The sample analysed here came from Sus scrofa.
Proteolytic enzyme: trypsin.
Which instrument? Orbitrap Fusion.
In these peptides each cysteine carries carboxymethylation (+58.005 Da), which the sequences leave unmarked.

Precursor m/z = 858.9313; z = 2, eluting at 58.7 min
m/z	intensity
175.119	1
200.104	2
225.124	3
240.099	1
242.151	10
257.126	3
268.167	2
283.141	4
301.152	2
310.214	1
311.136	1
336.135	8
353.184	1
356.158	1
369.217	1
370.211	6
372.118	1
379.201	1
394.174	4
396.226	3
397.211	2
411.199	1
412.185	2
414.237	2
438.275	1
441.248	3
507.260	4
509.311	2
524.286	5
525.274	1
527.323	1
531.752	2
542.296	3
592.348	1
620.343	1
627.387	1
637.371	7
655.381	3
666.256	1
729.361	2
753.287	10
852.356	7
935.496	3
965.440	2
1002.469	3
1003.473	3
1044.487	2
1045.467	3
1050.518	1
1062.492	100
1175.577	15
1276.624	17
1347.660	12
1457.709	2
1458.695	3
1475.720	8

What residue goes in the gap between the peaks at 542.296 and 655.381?
Spacing 113.085 -> leucine or isoleucine (L/I), residue mass 113.084.

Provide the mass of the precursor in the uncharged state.
Mass (neutral) 1715.848 Da, computed as (m/z − 1.00728) × 2.

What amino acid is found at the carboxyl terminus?
Arginine (R)

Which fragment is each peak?
175.119 y1; 336.135 y2; 666.256 y5; 753.287 y6; 852.356 y7; 965.440 y8; 1062.492 y9; 531.752 y9²⁺; 1175.577 y10; 1276.624 y11; 1347.660 y12; 1475.720 y13; 242.151 b2; 370.211 b3; 441.248 b4; 542.296 b5; 655.381 b6; 1044.487 y9-H2O; 1045.467 y9-NH3; 1457.709 y13-H2O; 1458.695 y13-NH3; 729.361 y13-H2O²⁺; 225.124 b2-NH3; 353.184 b3-NH3; 524.286 b5-H2O; 525.274 b5-NH3; 637.371 b6-H2O; 627.387 a6; 200.104 internal QA; 257.126 internal QQ; 283.141 internal QAT-H2O; 301.152 internal QAT; 310.214 internal PIV; 414.237 internal QATL

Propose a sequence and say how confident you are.
LQQATLPIVSNTDCR (confidence 99%)